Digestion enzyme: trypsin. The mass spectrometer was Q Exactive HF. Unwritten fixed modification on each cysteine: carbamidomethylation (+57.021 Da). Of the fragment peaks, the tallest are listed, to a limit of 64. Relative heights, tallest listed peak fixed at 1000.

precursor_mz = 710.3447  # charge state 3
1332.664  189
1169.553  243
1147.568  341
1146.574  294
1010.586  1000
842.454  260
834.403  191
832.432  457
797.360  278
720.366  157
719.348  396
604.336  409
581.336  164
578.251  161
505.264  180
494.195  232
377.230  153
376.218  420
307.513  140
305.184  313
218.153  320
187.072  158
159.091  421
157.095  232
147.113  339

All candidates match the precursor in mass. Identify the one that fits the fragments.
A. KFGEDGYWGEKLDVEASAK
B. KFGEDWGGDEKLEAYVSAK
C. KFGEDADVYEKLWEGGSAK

Answer: A
Counting the matched b and y ions gives 11 for A, 4 for B and 4 for C.

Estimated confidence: near certain
Assigned peaks: 147.11 y1 | 159.09 immonium W | 187.07 internal GE | 218.15 y2 | 305.18 y3 | 376.22 y4 | 505.26 y5 | 604.34 y6 | 719.35 y7 | 797.36 b7 | 832.43 y8 | 834.40 y15 2+ | 1332.66 y12